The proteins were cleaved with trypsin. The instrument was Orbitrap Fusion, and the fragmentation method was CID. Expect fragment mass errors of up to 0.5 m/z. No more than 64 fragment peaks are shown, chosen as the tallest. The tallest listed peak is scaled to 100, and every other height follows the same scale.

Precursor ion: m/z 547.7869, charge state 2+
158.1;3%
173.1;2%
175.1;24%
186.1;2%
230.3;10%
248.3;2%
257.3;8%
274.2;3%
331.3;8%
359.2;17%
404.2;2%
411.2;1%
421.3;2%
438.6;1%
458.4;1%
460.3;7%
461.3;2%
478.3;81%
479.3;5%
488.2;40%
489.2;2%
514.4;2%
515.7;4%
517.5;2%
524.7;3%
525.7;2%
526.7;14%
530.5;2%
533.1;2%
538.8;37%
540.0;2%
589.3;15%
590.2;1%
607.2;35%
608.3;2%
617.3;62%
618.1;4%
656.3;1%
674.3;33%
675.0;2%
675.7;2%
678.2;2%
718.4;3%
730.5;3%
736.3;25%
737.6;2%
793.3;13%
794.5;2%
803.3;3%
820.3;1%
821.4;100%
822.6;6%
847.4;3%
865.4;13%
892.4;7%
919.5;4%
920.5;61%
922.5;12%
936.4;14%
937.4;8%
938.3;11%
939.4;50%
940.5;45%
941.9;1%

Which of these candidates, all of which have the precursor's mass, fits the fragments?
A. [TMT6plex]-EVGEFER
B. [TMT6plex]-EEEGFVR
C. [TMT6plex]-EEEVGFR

B. Tally of matched b and y ions: 6 for A, 12 for B and 8 for C.

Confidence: 99%
Fragment assignments: {"158.1": "y1-17", "175.1": "y1", "274.2": "y2", "331.3": "a1", "359.2": "b1", "404.2": "y3-17", "421.3": "y3", "478.3": "y4", "479.3": "y4 isotope", "488.2": "b2", "489.2": "b2 isotope", "538.8": "precursor-18^2", "589.3": "a3", "607.2": "y5", "608.3": "y5 isotope", "617.3": "b3", "618.1": "b3 isotope", "674.3": "b4", "718.4": "y6-18", "736.3": "y6", "793.3": "a5", "803.3": "b5-18", "821.4": "b5", "892.4": "a6", "920.5": "b6"}